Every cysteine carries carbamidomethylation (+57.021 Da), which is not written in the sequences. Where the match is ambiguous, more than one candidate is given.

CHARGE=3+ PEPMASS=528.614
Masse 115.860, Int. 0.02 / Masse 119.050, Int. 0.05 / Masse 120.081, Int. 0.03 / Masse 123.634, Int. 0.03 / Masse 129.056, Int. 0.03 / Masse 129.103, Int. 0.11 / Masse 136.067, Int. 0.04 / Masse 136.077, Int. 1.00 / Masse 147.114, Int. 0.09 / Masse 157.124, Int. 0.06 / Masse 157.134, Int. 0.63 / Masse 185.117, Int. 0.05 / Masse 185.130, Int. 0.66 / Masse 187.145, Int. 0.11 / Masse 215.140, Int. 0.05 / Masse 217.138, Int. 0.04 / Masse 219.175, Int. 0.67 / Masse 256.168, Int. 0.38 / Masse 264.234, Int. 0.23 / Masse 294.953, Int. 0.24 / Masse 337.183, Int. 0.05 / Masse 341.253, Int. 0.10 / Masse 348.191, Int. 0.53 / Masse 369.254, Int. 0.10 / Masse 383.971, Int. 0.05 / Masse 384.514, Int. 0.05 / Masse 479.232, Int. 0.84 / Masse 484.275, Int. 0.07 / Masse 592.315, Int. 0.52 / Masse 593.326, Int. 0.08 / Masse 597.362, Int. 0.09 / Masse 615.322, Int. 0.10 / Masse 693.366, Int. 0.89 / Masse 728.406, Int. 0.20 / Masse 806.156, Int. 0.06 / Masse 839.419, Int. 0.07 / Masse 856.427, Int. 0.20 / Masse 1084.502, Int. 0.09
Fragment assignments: [(147.114, "y1"), (348.191, "y3"), (479.232, "y4"), (592.315, "y5"), (693.366, "y6"), (856.427, "y7"), (185.130, "b2"), (256.168, "b3"), (369.254, "b4"), (597.362, "b6"), (728.406, "b7"), (129.103, "y1-H2O"), (1084.502, "y9-H2O"), (157.134, "a2"), (187.145, "int. TL-CO"), (215.140, "int. TL"), (136.077, "imm(Y)")]
Call: IAAILDMYTLMSNK [0.99]
PTMs: none | Intensity explained: 75% | Cleavages seen: 10 of 13 | Protein: Tropomodulin-4 (TMOD4, Q9NZQ9) | Location: 131-144 | Observed mass: 1582.820 Da | Order not shown by the fragments: I1-A2, L5-D6, S12-N13

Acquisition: Organism of origin: Homo sapiens. The method of fragmentation was HCD.